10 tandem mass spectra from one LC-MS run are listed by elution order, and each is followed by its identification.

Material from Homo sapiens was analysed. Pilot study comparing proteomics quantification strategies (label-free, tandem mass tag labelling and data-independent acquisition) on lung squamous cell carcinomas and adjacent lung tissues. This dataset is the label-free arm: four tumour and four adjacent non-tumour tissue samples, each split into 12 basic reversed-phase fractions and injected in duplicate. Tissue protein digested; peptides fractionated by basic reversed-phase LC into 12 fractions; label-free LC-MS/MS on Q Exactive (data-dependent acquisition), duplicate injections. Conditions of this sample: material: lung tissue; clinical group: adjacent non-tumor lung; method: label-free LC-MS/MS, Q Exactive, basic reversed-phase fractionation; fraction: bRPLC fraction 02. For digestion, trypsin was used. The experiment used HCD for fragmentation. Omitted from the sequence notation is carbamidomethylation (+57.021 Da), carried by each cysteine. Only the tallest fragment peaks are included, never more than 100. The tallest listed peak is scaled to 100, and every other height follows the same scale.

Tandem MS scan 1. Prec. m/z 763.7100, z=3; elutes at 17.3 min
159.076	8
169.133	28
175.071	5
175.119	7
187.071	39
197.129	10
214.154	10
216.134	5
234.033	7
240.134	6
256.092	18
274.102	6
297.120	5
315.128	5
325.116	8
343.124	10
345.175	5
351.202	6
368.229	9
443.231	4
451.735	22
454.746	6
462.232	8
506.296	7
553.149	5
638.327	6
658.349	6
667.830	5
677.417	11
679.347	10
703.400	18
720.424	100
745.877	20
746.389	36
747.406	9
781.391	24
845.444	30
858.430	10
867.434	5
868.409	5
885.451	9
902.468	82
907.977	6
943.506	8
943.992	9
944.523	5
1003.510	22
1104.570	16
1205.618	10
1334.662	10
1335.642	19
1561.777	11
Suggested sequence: [+43.0058]-ADSSPVKAGVETTTPSKQSNNK 85%; or another sequence or form 15%
Annotation: 462.232 y4 | 902.468 y8 | 451.735 y8++ | 1003.510 y9 | 1104.570 y10 | 1205.618 y11 | 1334.662 y12 | 667.830 y12++ | 745.877 y14++ | 1561.777 y15 | 781.391 y15++ | 845.444 y16++ | 943.506 y18++ | 658.349 y19+++ | 885.451 y8-NH3 | 443.231 y8-NH3++

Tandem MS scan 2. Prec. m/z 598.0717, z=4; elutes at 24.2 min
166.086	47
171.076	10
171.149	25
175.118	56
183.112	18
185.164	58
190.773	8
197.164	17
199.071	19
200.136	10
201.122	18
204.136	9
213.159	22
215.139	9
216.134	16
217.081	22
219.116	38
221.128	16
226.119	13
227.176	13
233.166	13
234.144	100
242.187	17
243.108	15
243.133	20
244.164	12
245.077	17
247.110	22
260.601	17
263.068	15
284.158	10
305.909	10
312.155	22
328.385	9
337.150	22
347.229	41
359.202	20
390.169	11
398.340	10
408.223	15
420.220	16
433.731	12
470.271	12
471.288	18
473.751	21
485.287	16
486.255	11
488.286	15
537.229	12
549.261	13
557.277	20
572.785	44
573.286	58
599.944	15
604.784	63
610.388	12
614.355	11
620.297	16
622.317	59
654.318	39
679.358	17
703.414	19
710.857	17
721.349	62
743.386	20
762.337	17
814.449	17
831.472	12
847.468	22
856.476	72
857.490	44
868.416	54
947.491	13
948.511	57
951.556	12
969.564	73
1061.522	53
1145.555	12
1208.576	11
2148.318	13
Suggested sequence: IKKLEDEILVM[+15.9949]DDQNNKLSK 99%
Annotation: 234.144 y2 | 347.229 y3 | 703.414 y6 | 831.472 y7 | 473.751 y8++ | 1061.522 y9 | 1208.576 y10 | 604.784 y10++ | 654.318 y11++ | 710.857 y12++ | 242.187 b2 | 856.476 b7 | 969.564 b8 | 485.287 b8++ | 216.134 y2-H2O | 814.449 y7-NH3 | 572.785 y10-CH4SO++ | 622.317 y11-CH4SO++ | 951.556 b8-H2O | 470.271 internal-NNKL | 486.255 internal-KLED | 573.286 y10-CH4SO++ iso1

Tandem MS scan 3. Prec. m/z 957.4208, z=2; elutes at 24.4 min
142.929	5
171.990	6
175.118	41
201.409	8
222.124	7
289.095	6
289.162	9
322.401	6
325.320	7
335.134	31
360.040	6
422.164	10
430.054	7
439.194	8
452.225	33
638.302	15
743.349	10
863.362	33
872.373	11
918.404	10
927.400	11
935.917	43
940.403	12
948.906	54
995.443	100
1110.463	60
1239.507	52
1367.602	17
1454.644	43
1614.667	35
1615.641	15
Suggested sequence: [+43.0058]-KQCSKEDGGGWWYNR 99%
Annotation: 175.118 y1 | 289.162 y2 | 452.225 y3 | 638.302 y4 | 995.443 y8 | 1110.463 y9 | 1239.507 y10 | 1367.602 y11 | 1454.644 y12 | 1614.667 y13 | 863.362 y14-NH3++ | 948.906 prec-NH3++ | 289.095 internal-QC

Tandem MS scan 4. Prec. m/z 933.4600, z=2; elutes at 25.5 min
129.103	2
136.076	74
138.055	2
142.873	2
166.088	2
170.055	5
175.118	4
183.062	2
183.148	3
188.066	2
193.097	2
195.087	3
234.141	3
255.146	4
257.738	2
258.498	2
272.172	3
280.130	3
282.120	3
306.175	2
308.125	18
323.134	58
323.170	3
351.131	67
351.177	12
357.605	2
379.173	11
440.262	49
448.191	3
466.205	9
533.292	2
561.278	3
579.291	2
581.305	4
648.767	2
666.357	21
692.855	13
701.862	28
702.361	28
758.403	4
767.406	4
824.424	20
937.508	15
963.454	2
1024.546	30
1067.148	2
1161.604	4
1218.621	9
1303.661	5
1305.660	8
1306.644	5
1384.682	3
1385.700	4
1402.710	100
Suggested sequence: [+43.0058]-SGYIPSGHSLGTPEPAPR 99%
Annotation: 175.118 y1 | 272.172 y2 | 440.262 y4 | 666.357 y6 | 767.406 y7 | 824.424 y8 | 937.508 y9 | 1024.546 y10 | 1161.604 y11 | 581.305 y11++ | 1218.621 y12 | 1305.660 y13 | 1402.710 y14 | 701.862 y14++ | 758.403 y15++ | 188.066 b2 | 351.131 b3 | 255.146 y2-NH3 | 1384.682 y14-H2O | 1385.700 y14-NH3 | 692.855 y14-H2O++ | 170.055 b2-H2O | 323.134 a3 | 195.087 internal-GH | 282.120 internal-SGH | 379.173 internal-PSGH | 466.205 internal-PSGHS | 579.291 internal-PSGHSL | 136.076 imm. Y | 702.361 y14++ iso1

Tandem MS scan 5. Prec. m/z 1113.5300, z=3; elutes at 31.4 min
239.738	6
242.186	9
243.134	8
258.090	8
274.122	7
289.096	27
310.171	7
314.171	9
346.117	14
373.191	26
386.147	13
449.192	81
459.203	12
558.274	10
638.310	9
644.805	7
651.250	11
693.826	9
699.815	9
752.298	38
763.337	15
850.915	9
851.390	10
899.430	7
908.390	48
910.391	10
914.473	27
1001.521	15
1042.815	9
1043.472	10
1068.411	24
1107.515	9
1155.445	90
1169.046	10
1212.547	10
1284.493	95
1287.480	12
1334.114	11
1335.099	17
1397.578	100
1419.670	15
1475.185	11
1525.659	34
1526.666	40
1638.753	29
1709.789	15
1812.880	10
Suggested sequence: VLCQGLKDSPCQLEALKLESCGVTSDNCR picked at isotope +1 90%
Annotation: 449.192 y3 | 651.250 y5 | 752.298 y6 | 908.390 y8 | 1068.411 y9 | 1155.445 y10 | 1284.493 y11 | 1397.578 y12 | 1525.659 y13 | 763.337 y13++ | 1638.753 y14 | 1709.789 y15 | 1169.046 y20++ | 1212.547 y21++ | 1334.114 y23++ | 373.191 b3 | 558.274 b5 | 914.473 b8 | 1001.521 b9 | 693.826 b12++ | 1812.880 b16 | 1107.515 prec-NH3+++ | 242.186 internal-LK | 243.134 internal-LE | 258.090 internal-PC | 274.122 internal-LC | 289.096 internal-CQ | 314.171 internal-LEA | 346.117 internal-CQG | 386.147 internal-PCQ | 459.203 internal-LCQG | 1526.666 y13 iso1

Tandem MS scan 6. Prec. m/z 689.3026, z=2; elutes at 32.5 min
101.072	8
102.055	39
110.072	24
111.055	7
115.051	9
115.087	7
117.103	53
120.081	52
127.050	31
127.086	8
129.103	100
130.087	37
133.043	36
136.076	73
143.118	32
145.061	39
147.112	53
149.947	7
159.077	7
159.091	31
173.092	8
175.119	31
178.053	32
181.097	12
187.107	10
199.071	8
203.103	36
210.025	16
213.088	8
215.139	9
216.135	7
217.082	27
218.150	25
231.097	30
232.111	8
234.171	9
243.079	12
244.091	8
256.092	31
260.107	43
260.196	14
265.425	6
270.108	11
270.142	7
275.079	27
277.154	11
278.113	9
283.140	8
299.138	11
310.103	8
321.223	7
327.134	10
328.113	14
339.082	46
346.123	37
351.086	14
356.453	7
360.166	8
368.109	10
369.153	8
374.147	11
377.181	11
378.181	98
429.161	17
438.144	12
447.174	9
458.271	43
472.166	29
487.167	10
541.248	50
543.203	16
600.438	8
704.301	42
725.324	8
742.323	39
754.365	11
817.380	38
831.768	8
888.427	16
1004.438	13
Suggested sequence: [+43.0058]-TEDTALYYCAK 99%
Annotation: 147.112 y1 | 218.150 y2 | 378.181 y3 | 541.248 y4 | 704.301 y5 | 888.427 y7 | 145.061 b1 | 129.103 y1-H2O | 130.087 y1-NH3 | 256.092 b2-H2O | 472.166 b4-H2O | 543.203 b5-H2O | 328.113 internal-EDT-H2O | 346.123 internal-EDT | 487.167 internal-YYC | 102.055 imm. E | 133.043 imm. C(cam) | 136.076 imm. Y

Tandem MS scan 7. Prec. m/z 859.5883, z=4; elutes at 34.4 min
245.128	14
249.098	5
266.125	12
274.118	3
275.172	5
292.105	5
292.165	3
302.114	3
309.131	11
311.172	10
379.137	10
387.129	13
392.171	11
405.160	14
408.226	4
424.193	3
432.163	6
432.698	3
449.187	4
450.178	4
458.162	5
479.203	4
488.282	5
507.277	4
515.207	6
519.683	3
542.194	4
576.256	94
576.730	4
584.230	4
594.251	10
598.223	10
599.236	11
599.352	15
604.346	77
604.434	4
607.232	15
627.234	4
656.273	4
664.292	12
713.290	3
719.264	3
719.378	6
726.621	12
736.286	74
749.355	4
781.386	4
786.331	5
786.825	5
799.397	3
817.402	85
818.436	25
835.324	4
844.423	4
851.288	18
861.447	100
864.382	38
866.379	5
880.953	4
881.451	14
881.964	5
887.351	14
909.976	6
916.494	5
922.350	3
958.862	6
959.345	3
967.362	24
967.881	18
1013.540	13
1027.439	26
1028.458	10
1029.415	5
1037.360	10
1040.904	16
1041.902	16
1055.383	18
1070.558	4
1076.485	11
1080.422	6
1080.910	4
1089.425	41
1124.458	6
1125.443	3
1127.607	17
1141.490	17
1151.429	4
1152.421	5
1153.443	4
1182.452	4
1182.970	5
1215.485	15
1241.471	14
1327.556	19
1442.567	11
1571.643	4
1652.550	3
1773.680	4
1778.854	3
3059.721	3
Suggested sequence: [+43.0058]-HQSACKDSDWPFCSDEDWNYKCPSGCR 99%
Annotation: 392.171 y3 | 479.203 y4 | 576.256 y5 | 736.286 y6 | 864.382 y7 | 432.698 y7++ | 1027.439 y8 | 1141.490 y9 | 1327.556 y10 | 664.292 y10++ | 1442.567 y11 | 1571.643 y12 | 786.331 y12++ | 1773.680 y14 | 887.351 y14++ | 967.362 y15++ | 1040.904 y16++ | 1089.425 y17++ | 726.621 y17+++ | 1182.452 y18++ | 309.131 b2 | 627.234 b5 | 719.264 y6-NH3 | 1124.458 y9-NH3 | 713.290 y11-NH3++ | 835.324 y13-NH3++ | 958.862 y15-NH3++ | 1080.422 y17-H2O++ | 1080.910 y17-NH3++ | 292.105 b2-NH3 | 379.137 b3-NH3 | 449.187 b4-H2O | 450.178 b4-NH3 | 1055.383 b9-NH3 | 1241.471 b10-NH3 | 599.236 a5 | 245.128 internal-PF | 274.118 internal-DW-CO | 292.165 internal-YK | 302.114 internal-DW | 405.160 internal-PFC

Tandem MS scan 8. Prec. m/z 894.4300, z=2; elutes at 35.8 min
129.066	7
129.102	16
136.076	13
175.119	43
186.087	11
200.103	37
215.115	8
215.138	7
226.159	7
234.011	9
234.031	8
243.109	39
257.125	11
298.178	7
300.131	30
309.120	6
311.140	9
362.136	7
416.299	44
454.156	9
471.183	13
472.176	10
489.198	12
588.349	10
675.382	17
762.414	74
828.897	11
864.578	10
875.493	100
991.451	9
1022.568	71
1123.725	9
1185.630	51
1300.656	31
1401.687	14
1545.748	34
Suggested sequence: [+43.0058]-AQGSTDYFLSSGDKIR 99%
Annotation: 175.119 y1 | 416.299 y3 | 588.349 y5 | 675.382 y6 | 762.414 y7 | 875.493 y8 | 1022.568 y9 | 1185.630 y10 | 1300.656 y11 | 1401.687 y12 | 1545.748 y14 | 243.109 b2 | 300.131 b3 | 828.897 y15-NH3++ | 471.183 b5-NH3 | 215.115 a2 | 186.087 internal-QG | 311.140 internal-YF | 136.076 imm. Y

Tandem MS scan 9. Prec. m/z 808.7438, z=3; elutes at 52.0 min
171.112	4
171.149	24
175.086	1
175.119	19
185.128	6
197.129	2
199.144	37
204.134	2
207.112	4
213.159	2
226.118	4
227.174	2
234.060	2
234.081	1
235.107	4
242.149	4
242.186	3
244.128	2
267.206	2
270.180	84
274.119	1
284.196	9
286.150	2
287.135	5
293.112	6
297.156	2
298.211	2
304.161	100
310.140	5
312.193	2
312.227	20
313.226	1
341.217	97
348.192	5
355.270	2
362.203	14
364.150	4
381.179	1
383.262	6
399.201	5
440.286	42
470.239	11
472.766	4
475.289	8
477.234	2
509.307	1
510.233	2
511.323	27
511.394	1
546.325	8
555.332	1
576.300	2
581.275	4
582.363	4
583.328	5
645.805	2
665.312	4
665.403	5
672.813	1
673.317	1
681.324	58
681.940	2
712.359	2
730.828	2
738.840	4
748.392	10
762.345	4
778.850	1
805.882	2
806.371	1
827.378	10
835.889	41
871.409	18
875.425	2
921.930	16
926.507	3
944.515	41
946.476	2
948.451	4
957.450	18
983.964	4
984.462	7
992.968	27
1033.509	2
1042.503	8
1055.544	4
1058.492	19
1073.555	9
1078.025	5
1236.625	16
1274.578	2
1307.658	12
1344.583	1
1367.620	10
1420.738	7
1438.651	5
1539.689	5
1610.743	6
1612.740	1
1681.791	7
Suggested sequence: [+43.0058]-LLAVAATAPPDAPNREEVFDER 99%
Annotation: 175.119 y1 | 304.161 y2 | 645.805 y10++ | 681.324 y11++ | 738.840 y12++ | 835.889 y14++ | 871.409 y15++ | 921.930 y16++ | 957.450 y17++ | 992.968 y18++ | 1042.503 y19++ | 1078.025 y20++ | 270.180 b2 | 341.217 b3 | 440.286 b4 | 511.323 b5 | 582.363 b6 | 286.150 y2-H2O | 287.135 y2-NH3 | 672.813 y11-NH3++ | 778.850 y13-NH3++ | 827.378 y14-NH3++ | 948.451 y17-H2O++ | 983.964 y18-H2O++ | 984.462 y18-NH3++ | 665.403 b7-H2O | 242.186 a2 | 313.226 a3 | 171.112 internal-AV | 185.128 internal-LA | 226.118 internal-AAT-H2O | 242.149 internal-AVA | 244.128 internal-AAT | 284.196 internal-LAV | 310.140 internal-PPD | 381.179 internal-APPD | 673.317 y11-NH3++ iso1

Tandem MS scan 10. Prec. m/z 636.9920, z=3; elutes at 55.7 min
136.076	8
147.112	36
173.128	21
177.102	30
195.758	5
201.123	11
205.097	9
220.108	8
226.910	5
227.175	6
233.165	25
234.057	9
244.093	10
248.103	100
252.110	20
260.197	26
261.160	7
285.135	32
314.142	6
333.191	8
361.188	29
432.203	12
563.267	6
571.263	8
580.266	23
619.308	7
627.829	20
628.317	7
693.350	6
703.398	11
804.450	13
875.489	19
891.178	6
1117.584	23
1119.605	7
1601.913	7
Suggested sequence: [+43.0058]-GFLFFHNQATSNEIIK 99%
Annotation: 147.112 y1 | 260.197 y2 | 703.398 y6 | 804.450 y7 | 875.489 y8 | 1117.584 y10 | 627.829 y11++ | 248.103 b2 | 361.188 b3 | 619.308 y11-NH3++ | 220.108 a2 | 333.191 a3 | 227.175 internal-II | 233.165 internal-FL-CO | 244.093 internal-NE | 252.110 internal-HN | 261.160 internal-FL | 285.135 internal-FH | 432.203 internal-FFH